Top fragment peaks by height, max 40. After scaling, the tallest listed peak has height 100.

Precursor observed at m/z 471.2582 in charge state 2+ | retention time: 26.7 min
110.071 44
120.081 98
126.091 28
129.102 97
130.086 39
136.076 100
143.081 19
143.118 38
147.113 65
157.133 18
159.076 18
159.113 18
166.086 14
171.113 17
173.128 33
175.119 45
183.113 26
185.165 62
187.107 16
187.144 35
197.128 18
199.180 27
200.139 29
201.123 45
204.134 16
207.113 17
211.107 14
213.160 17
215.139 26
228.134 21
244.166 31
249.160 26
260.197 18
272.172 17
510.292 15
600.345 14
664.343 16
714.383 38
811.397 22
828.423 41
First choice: INGFTYVK
Conf.: 0.95
PTMs: none; Chemical formula: C45H68N10O12; Share of listed intensity explained: 45%; Precursor neutral mass: 940.502 Da; Order not shown by the fragments: G3-F4, T5-V7
Fragment ions:
| m/z | ion |
|---|---|
| 120.08 | F immonium |
| 129.10 | y1-H2O |
| 130.09 | y1-NH3 |
| 136.08 | Y immonium |
| 147.11 | y1 |
| 200.14 | a2 |
| 211.11 | b2-NH3 |
| 228.13 | b2 |
| 510.29 | y4 |
| 714.38 | y6 |
| 811.40 | y7-NH3 |
| 828.42 | y7 |

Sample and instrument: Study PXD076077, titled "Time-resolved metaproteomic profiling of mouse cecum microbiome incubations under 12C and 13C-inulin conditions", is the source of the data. The protein sample was treated with trypsin for digestion. Mass spectrometer Orbitrap Fusion, fragmentation HCD.